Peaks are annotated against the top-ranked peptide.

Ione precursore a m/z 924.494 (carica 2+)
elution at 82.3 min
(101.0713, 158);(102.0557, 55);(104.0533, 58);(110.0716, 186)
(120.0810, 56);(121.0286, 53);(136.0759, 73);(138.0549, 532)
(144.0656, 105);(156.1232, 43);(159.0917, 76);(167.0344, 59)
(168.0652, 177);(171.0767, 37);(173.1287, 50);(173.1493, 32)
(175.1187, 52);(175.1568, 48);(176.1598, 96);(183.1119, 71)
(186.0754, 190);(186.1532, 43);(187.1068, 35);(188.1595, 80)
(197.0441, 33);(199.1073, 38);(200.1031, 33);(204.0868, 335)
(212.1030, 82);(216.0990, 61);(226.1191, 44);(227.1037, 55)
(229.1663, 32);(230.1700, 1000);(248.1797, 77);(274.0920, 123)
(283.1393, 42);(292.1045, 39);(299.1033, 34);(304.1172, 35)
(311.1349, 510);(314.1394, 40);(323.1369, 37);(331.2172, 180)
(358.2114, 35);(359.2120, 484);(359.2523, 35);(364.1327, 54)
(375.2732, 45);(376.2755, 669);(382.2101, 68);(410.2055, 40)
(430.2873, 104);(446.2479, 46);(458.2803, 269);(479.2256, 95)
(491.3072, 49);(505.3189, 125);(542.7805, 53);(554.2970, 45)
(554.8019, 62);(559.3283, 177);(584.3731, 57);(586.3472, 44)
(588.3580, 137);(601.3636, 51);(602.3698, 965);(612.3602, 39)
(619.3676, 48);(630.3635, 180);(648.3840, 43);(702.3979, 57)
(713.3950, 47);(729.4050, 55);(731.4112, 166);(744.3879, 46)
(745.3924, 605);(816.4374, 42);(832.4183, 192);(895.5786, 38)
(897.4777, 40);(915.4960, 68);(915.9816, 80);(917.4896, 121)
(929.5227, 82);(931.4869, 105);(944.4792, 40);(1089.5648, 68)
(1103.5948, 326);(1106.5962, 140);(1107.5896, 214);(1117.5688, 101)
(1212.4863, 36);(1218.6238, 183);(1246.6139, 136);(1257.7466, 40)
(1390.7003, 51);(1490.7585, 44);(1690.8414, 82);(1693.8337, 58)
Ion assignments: y1 (376.2755), y2 (505.3189), y3 (602.3698), y4 (731.4112), y5 (917.4896), y7 (1103.5948), y8 (1218.6238), y10 (1390.7003), b1 (359.2120), b2 (458.2803), b3 (559.3283), b4 (630.3635), b5 (745.3924), b6 (832.4183), b7 (931.4869), b8 (1117.5688), b9 (1246.6139), y1-17 (359.2523), y4-18 (713.3950), b4-18 (612.3602), a1 (331.2172), a2 (430.2873), p-17^2+ (915.9816), internal-SV (187.1068), internal-EP-28 (199.1073), internal-EP (227.1037), immonium E (102.0557), immonium W (159.0917), tag ion (230.1700)
Ranked matches: {"[TMT6plex]-EVTAN[Deamidated]SVWEPEK[TMT6plex]": "confident"}
Modified residues: a TMT 6/10/11-plex tag on the N-terminus, deamidation on N5 and a TMT 6/10/11-plex tag on K12 | Calculated mass: 1846.9718 Da | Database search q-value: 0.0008 | Precursor neutral mass: 1846.973 Da | Order not shown by the fragments: none

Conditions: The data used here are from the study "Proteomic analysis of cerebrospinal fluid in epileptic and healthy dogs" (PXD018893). Derived from Canis lupus familiaris. Sample conditions: material: cerebrospinal fluid. Peptides were produced with trypsin as the protease. Which instrument? Q Exactive Plus.